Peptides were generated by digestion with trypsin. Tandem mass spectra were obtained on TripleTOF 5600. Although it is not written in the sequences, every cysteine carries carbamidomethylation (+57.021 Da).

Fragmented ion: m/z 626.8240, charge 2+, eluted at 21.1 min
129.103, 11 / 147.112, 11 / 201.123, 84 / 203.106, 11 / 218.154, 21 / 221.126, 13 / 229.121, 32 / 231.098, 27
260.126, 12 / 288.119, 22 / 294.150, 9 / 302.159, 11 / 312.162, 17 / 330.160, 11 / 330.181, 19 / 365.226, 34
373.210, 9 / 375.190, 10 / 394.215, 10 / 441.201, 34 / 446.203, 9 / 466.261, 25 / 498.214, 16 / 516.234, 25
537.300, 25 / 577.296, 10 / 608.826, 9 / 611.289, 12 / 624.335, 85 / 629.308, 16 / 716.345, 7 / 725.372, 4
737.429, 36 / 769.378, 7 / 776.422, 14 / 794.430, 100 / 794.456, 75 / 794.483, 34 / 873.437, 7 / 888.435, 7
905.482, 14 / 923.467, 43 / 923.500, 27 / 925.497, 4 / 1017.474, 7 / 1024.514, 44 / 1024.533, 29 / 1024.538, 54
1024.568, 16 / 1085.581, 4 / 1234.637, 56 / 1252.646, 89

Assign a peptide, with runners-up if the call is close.
DLTEGISATFAK [almost certain]

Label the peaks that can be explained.
| m/z | ion |
|---|---|
| 147.112 | y1+ |
| 218.154 | y2+ |
| 365.226 | y3+ |
| 466.261 | y4+ |
| 537.300 | y5+ |
| 624.335 | y6+ |
| 737.429 | y7+ |
| 794.430 | y8+ |
| 923.500 | y9+ |
| 1024.533 | y10+ |
| 229.121 | b2+ |
| 330.160 | b3+ |
| 516.234 | b5+ |
| 629.308 | b6+ |
| 716.345 | b7+ |
| 888.435 | b9+ |
| 129.103 | y1-H2O+ |
| 776.422 | y8-H2O+ |
| 905.482 | y9-H2O+ |
| 441.201 | b4-H2O+ |
| 498.214 | b5-H2O+ |
| 769.378 | b8-H2O+ |
| 1017.474 | b10-H2O+ |
| 201.123 | a2+ |
| 1252.646 | precursor+ |
| 231.098 | internal TE |
| 260.126 | internal SAT |
| 288.119 | internal TEG |
| 373.210 | internal ISAT |